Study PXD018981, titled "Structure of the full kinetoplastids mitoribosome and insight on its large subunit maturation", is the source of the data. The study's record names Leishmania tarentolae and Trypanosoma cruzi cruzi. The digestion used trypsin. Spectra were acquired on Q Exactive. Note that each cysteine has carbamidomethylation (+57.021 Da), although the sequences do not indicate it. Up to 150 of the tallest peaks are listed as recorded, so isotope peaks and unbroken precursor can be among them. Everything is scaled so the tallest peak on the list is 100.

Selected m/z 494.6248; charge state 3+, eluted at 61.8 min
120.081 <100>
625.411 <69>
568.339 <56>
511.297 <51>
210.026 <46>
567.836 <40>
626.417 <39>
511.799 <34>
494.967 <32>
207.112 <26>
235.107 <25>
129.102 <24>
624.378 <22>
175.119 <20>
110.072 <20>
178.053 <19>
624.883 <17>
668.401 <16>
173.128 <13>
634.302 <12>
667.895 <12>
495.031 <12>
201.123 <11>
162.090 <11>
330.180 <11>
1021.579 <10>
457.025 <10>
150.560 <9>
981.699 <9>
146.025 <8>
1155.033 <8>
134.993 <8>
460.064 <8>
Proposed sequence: FSILGTTHPKPKR
Probability correct: 0.99
Elemental formula: C68H112N20O17; Precursor mass error: +0.8 ppm; Matched intensity: 66%; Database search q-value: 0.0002; Measured neutral mass: 1480.853 Da
Annotation: 110.072 (immonium H); 120.081 (immonium F); 173.128 (internal SI-28); 175.119 (y1); 201.123 (internal SI); 207.112 (a2); 235.107 (b2); 330.180 (b3-18); 511.297 (y9(2+)); 511.799 (y9(2+) iso1); 567.836 (y10(2+)); 624.378 (y11(2+)); 624.883 (y11(2+) iso1); 625.411 (y5); 626.417 (y5 iso1); 667.895 (y12(2+)); 668.401 (y12(2+) iso1); 1021.579 (y9)